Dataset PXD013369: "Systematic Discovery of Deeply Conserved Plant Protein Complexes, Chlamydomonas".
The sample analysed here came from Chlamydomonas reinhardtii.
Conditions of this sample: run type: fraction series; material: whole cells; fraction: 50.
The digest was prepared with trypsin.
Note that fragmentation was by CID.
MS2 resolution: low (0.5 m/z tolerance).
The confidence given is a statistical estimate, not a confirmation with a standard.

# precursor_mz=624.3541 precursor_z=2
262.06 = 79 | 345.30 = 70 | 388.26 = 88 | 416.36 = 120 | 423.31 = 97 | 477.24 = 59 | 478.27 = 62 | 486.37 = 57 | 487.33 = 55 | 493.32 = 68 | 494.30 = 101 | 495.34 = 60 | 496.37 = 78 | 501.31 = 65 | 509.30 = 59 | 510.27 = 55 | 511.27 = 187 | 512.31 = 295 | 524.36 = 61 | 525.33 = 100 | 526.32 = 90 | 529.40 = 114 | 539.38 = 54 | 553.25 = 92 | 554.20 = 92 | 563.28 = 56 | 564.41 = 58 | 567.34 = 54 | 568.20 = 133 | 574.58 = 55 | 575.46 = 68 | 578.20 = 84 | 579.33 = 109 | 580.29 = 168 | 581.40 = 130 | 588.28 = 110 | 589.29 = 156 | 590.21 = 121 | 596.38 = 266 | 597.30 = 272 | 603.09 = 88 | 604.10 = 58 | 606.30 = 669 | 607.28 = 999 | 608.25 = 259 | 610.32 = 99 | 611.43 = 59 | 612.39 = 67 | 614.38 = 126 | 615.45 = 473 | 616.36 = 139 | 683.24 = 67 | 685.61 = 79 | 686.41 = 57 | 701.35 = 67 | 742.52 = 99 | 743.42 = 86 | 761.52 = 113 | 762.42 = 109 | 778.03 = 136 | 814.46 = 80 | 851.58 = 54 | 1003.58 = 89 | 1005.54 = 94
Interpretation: EIFDTLLAAVR (0.99)
Mods: none; Elemental formula: C57H94N14O17; Precursor mass error: +1.2 ppm; Share of listed intensity explained: 26%; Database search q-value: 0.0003; Protein: Poly A polymerase head domain-containing protein (CHLRE_17g726100v5, A0A2K3CQM2); Residues: 127-137
What each peak is:
262.06 = 79 (none) | 345.30 = 70 (y3) | 388.26 = 88 (none) | 416.36 = 120 (y4) | 423.31 = 97 (none) | 477.24 = 59 (a4) | 478.27 = 62 (none) | 486.37 = 57 (none) | 487.33 = 55 (none) | 493.32 = 68 (none) | 494.30 = 101 (none) | 495.34 = 60 (none) | 496.37 = 78 (none) | 501.31 = 65 (none) | 509.30 = 59 (none) | 510.27 = 55 (none) | 511.27 = 187 (none) | 512.31 = 295 (y5-NH3) | 524.36 = 61 (none) | 525.33 = 100 (none) | 526.32 = 90 (none) | 529.40 = 114 (y5) | 539.38 = 54 (none) | 553.25 = 92 (none) | 554.20 = 92 (none) | 563.28 = 56 (none) | 564.41 = 58 (none) | 567.34 = 54 (none) | 568.20 = 133 (none) | 574.58 = 55 (none) | 575.46 = 68 (none) | 578.20 = 84 (none) | 579.33 = 109 (none) | 580.29 = 168 (none) | 581.40 = 130 (none) | 588.28 = 110 (b5-H2O) | 589.29 = 156 (none) | 590.21 = 121 (none) | 596.38 = 266 (none) | 597.30 = 272 (none) | 603.09 = 88 (none) | 604.10 = 58 (none) | 606.30 = 669 (b5) | 607.28 = 999 (none) | 608.25 = 259 (none) | 610.32 = 99 (none) | 611.43 = 59 (none) | 612.39 = 67 (none) | 614.38 = 126 (none) | 615.45 = 473 (precursor-H2O++) | 616.36 = 139 (none) | 683.24 = 67 (none) | 685.61 = 79 (none) | 686.41 = 57 (none) | 701.35 = 67 (b6-H2O) | 742.52 = 99 (none) | 743.42 = 86 (none) | 761.52 = 113 (none) | 762.42 = 109 (none) | 778.03 = 136 (none) | 814.46 = 80 (b7-H2O) | 851.58 = 54 (none) | 1003.58 = 89 (none) | 1005.54 = 94 (y9)